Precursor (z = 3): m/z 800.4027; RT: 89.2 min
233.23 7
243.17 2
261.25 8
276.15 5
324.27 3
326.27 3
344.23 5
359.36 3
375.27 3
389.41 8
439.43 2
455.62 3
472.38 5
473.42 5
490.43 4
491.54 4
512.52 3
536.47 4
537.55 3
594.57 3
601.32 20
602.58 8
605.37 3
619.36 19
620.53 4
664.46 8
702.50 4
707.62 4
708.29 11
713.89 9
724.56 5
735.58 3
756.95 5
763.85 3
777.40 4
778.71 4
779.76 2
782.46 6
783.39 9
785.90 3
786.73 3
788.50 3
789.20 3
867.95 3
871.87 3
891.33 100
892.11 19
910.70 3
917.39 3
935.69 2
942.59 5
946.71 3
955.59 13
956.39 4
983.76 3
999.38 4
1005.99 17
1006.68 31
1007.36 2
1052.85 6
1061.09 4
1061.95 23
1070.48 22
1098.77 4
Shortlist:
1. LFQTEPLC(cam)AIQDAEGTIHEVK (confident, 99%)
Mods: carbamidomethylation on C8; Error: +1.0 ppm; Matched intensity: 50%; Bonds covered: 7 of 20; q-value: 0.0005; Species: Mus musculus; Neutral mass: 2398.186 Da
Identified fragments: a2 (233.23) | b2-H2O (243.17) | b2 (261.25) | y3 (375.27) | b3 (389.41) | b4-H2O (472.38) | b4 (490.43) | b5-H2O (601.32) | b5 (619.36) | b5 isotope (620.53) | y19+++ (713.89) | y7 (783.39) | y14++ (785.90) | y16++ (891.33) | y17++ (955.59) | y18++ (1005.99) | y19++ (1070.48)

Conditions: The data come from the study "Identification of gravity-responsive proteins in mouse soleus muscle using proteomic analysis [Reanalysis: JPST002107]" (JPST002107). The sample under study is from Mus musculus. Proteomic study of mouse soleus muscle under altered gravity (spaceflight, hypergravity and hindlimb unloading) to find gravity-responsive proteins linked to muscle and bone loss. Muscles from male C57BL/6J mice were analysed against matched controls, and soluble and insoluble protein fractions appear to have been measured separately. Conditions of this sample: strain: C57BL/6J; material: soleus muscle; treatment: spaceflight. The peptides result from digestion with trypsin. Acquisition instrument: LTQ Orbitrap Elite. Expect fragment mass errors of up to 0.5 m/z.